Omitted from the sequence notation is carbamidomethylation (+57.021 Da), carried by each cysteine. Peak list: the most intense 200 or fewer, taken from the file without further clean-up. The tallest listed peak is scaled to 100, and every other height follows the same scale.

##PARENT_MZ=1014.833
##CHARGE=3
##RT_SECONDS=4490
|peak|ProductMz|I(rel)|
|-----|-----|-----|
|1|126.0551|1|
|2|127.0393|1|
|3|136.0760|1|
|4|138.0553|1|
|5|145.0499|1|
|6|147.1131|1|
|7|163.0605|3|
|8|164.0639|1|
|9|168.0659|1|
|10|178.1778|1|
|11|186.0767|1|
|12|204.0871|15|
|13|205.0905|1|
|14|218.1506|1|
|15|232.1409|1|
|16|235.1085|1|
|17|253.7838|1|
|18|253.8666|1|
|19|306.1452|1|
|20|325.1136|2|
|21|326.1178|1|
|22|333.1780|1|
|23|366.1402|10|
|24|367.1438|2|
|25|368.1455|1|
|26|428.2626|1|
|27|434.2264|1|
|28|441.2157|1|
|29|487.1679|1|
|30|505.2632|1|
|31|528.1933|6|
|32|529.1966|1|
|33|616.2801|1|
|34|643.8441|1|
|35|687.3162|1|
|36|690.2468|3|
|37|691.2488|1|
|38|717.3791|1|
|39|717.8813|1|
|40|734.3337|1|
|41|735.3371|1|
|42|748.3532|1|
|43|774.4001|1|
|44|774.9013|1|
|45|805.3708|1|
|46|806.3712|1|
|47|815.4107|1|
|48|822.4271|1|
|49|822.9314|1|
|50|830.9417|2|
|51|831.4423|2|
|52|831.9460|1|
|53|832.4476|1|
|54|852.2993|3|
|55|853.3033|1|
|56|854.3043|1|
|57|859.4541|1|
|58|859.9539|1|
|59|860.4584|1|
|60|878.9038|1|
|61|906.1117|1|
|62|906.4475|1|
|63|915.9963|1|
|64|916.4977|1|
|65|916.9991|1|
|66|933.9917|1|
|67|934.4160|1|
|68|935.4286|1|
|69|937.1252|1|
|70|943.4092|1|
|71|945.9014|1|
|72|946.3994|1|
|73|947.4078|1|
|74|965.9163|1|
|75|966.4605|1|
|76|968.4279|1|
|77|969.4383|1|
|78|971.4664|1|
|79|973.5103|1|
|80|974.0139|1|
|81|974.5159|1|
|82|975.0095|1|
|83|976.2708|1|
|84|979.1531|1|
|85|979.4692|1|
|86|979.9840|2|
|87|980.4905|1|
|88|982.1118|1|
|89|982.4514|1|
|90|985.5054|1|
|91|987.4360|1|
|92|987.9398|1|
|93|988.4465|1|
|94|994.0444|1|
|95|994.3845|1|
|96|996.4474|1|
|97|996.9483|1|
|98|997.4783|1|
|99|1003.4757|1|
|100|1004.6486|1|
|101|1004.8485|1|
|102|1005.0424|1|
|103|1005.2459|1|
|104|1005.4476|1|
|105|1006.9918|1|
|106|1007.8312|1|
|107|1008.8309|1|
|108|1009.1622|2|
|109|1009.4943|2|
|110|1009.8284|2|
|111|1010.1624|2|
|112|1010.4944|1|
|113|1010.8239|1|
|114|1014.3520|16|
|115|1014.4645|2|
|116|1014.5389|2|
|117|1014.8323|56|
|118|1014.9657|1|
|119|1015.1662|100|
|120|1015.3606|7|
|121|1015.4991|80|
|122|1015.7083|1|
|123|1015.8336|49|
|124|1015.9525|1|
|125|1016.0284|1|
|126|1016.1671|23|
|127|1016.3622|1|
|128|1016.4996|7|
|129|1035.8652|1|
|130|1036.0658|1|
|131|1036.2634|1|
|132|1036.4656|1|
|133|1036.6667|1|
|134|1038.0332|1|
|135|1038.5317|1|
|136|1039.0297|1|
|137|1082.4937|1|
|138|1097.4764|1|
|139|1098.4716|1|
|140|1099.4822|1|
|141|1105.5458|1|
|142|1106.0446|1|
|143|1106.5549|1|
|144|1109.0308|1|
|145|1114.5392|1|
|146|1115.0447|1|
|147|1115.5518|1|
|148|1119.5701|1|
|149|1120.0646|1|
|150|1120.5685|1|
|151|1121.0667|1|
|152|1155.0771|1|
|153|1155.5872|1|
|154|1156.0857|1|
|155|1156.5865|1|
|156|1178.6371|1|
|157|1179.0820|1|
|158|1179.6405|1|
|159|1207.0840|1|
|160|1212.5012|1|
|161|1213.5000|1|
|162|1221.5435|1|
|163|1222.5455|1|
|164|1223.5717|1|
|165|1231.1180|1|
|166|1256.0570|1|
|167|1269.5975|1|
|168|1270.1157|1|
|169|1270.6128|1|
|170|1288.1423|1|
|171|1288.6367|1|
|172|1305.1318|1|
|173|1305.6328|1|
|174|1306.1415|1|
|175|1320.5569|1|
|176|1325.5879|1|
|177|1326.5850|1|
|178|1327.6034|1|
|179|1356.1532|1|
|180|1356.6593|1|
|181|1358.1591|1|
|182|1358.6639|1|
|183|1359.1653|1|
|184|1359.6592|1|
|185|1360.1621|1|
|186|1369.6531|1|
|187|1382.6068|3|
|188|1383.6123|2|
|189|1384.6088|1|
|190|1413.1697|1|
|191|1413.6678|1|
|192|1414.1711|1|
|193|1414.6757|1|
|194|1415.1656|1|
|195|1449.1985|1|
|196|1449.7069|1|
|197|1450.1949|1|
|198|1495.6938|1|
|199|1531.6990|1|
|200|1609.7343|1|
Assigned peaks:
* 147.1131 = y1
* 218.1506 = y2
* 333.1780 = y3
* 434.2264 = y4
* 505.2632 = y5
* 734.3337 = y7
* 805.3708 = y8
* 968.4279 = y9
* 1097.4764 = y10
* 1212.5012 = y11
* 1325.5879 = y12
* 1382.6068 = y13
* 1495.6938 = y14
* 748.3532 = y14^2
* 1609.7343 = y15
* 878.9038 = y16^2
* 1114.5392 = y20^2
* 235.1085 = b2
* 306.1452 = b3
* 616.2801 = b5
* 687.3162 = b6
* 815.4107 = b7
* 643.8441 = b11^2
* 717.3791 = b12^2
* 774.4001 = b13^2
* 830.9417 = b14^2
* 859.4541 = b15^2
* 915.9963 = b16^2
* 973.5103 = b17^2
* 1038.0332 = b18^2
* 1119.5701 = b19^2
* 1155.0771 = b20^2
* 1305.1318 = b23^2
* 1413.1697 = b25^2
* 1105.5458 = y20-18^2
* 822.4271 = b14-17^2
* 1008.8309 = parent-18^3
* 1014.8323 = parent^3
* 136.0760 = Y immonium
* 717.8813 = b12^2 M+1
* 735.3371 = y7 M+1
* 774.9013 = b13^2 M+1
* 806.3712 = y8 M+1
* 822.9314 = b14-17^2 M+1
* 831.4423 = b14^2 M+1
* 831.9460 = b14^2 M+2
* 832.4476 = b14^2 M+3
* 859.9539 = b15^2 M+1
* 860.4584 = b15^2 M+2
* 916.4977 = b16^2 M+1
* 916.9991 = b16^2 M+2
* 969.4383 = y9 M+1
* 974.0139 = b17^2 M+1
* 974.5159 = b17^2 M+2
* 975.0095 = b17^2 M+3
* 1009.1622 = parent-18^3 M+1
* 1009.4943 = parent-18^3 M+2
* 1009.8284 = parent-18^3 M+3
* 1015.1662 = parent^3 M+1
* 1015.4991 = parent^3 M+2
* 1015.8336 = parent^3 M+3
* 1038.5317 = b18^2 M+1
* 1039.0297 = b18^2 M+2
* 1098.4716 = y10 M+1
* 1099.4822 = y10 M+2
* 1106.0446 = y20-18^2 M+1
* 1106.5549 = y20-18^2 M+2
* 1115.0447 = y20^2 M+1
* 1115.5518 = y20^2 M+2
* 1120.0646 = b19^2 M+1
* 1120.5685 = b19^2 M+2
* 1121.0667 = b19^2 M+3
* 1155.5872 = b20^2 M+1
* 1156.0857 = b20^2 M+2
* 1156.5865 = b20^2 M+3
* 1213.5000 = y11 M+1
* 1305.6328 = b23^2 M+1
* 1306.1415 = b23^2 M+2
* 1326.5850 = y12 M+1
* 1383.6123 = y13 M+1
* 1384.6088 = y13 M+2
* 1413.6678 = b25^2 M+1
* 1414.1711 = b25^2 M+2
* 1414.6757 = b25^2 M+3
Top candidate: YAAYFAKKTEIFNIGLDEYANDATDAK
Confidence in the match: 0.99
Chemical formula: C139H204N32O45; Share of listed intensity explained: 70%; Cleavages seen: 20 of 26; Observed mass: 3041.477 Da

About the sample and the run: Digestion enzyme: trypsin. The mass spectrometer used was Orbitrap Fusion Lumos, with HCD as the fragmentation method.